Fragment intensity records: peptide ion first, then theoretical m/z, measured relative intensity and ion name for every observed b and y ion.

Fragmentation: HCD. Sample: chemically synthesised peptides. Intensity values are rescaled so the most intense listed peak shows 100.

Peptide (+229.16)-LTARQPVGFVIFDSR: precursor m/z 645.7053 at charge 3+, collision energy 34
175.119 5 y1
262.151 100 y2
336.224 8 b4^2+
343.254 3 b1
400.253 4 b5^2+
444.302 2 b2
498.314 2 b7^2+
515.339 1 b3
524.246 2 y4
526.824 2 b8^2+
600.359 7 b9^2+
637.330 3 y5
649.893 15 b10^2+
671.440 2 b4
706.435 10 b11^2+
736.399 2 y6
779.969 3 b12^2+
796.931 2 y14^2+
837.482 58 b13^2+
880.998 1 b14^2+
940.489 4 y8
1136.610 2 y10

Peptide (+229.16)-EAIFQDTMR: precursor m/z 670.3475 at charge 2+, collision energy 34
175.119 46 y1
306.159 7 y2
359.213 34 b1
407.207 100 y3
430.250 31 b2
522.234 4 y4
543.334 49 b3
650.293 6 y5
690.402 25 b4
797.361 14 y6
818.461 12 b5
910.445 9 y7
933.488 53 b6
981.482 24 y8
1034.536 13 b7
1165.576 7 b8

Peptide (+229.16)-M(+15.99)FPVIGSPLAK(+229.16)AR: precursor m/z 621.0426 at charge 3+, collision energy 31
175.119 27 y1
246.156 5 y2
302.211 2 y3^2+
337.729 5 y4^2+
377.206 24 b1
442.798 53 y6^2+
486.314 14 y7^2+
514.824 28 y8^2+
524.274 33 b2
571.366 19 y9^2+
603.414 4 y3
669.427 100 y11^2+
674.451 11 y4
720.395 45 b4
742.961 69 y12^2+
787.535 7 y5
808.486 8 b11^2+
833.479 11 b5
844.005 20 b12^2+
884.588 39 y6
890.501 10 b6
971.620 9 y7
977.533 21 b7
1028.641 37 y8
1141.725 14 y9
1337.847 7 y11

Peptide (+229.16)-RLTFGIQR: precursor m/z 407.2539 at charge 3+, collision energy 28
175.119 61 y1
193.639 25 b1^2+
208.634 3 y3^2+
237.145 3 y4^2+
250.181 6 b2^2+
300.705 10 b3^2+
303.178 26 y2
310.679 14 y5^2+
374.239 9 b4^2+
402.750 43 b5^2+
416.262 18 y3
459.292 89 b6^2+
473.283 100 y4
523.321 73 b7^2+
620.352 38 y5
721.399 11 y6
804.493 8 b5
834.483 5 y7
917.577 5 b6

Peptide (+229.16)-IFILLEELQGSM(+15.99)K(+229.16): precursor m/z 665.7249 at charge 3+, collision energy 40
262.159 3 y2^2+
305.675 2 y3^2+
343.254 22 b1
376.276 28 y1
490.323 37 b2
523.311 7 y2
603.407 83 b3
610.343 7 y3
667.365 24 y4
716.491 100 b4
795.423 7 y5
829.575 41 b5
908.507 2 y6
958.617 35 b6
1087.660 24 b7

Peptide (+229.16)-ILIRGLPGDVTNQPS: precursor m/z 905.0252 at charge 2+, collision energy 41
106.050 5 y1
203.103 47 y2
343.254 20 b1
456.338 18 b2
496.845 2 b7^2+
525.355 2 b8^2+
569.422 10 b3
582.869 100 b9^2+
632.403 6 b10^2+
682.927 10 b11^2+
725.523 6 b4
739.948 17 b12^2+
782.545 4 b5
803.978 4 b13^2+
895.629 6 b6
1049.703 2 b8
1164.730 32 b9
1263.799 2 b10
1364.846 1 b11
1478.889 3 b12

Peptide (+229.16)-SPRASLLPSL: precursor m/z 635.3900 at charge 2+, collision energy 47
132.102 16 y1
219.134 78 y2
316.187 81 y3
317.202 100 b1
364.716 98 b5^2+
421.258 57 b6^2+
429.271 3 y4
477.800 18 b7^2+
526.327 8 b8^2+
569.843 2 b9^2+
570.356 10 b3
641.393 5 b4
700.424 15 y7
728.425 23 b5
841.509 31 b6
953.578 7 y9
954.593 12 b7

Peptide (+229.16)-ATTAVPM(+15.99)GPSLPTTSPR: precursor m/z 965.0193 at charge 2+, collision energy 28
301.207 10 b1
574.340 40 b4
673.408 100 b5
1256.630 40 y12